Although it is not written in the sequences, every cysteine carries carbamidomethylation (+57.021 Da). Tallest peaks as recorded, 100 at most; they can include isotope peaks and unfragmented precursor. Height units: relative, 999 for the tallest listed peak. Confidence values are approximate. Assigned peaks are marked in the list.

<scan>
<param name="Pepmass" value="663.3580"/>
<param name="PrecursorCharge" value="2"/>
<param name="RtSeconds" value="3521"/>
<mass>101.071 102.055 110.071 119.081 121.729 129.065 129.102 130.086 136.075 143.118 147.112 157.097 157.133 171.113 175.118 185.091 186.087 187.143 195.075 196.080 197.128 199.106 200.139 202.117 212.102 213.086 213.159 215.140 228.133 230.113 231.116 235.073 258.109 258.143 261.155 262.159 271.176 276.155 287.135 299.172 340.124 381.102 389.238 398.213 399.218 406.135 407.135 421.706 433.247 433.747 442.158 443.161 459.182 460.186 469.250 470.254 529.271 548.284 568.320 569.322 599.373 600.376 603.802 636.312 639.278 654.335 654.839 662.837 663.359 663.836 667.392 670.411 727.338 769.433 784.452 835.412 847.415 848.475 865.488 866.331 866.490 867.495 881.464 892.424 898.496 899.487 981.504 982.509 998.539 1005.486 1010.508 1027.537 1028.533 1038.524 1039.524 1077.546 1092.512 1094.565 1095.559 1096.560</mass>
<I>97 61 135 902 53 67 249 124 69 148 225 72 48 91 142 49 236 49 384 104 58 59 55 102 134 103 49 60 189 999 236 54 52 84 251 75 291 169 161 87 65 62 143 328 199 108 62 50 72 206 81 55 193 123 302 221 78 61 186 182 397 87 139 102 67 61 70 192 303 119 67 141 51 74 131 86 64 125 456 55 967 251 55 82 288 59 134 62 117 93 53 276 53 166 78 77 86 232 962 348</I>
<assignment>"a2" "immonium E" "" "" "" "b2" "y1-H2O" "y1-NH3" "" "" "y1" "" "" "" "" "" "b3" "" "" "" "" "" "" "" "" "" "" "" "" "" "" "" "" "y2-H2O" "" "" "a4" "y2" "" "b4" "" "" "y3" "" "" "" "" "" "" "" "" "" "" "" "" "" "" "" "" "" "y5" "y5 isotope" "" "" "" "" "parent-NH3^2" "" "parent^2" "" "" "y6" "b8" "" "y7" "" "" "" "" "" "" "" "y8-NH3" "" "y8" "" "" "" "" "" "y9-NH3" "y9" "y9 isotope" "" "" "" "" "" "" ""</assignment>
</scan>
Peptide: AGGLENNAPLLEK (prob. 99%)
Cleavages seen: 10 of 12; Neutral mass: 1324.701 Da

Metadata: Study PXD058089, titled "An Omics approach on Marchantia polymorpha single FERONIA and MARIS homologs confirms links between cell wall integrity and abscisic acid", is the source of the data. Organism: Marchantia polymorpha. Experimental condition: run type: fraction series; material: thallus with rhizoids; pooled conditions: Tak-1, Tak-2, Mpfer-1, Mpmri-1; extract: strong cation exchange fractionation; fraction: SCX fraction 6. The digestion used trypsin. The measurements used Q Exactive Plus as the mass spectrometer and HCD for fragmentation.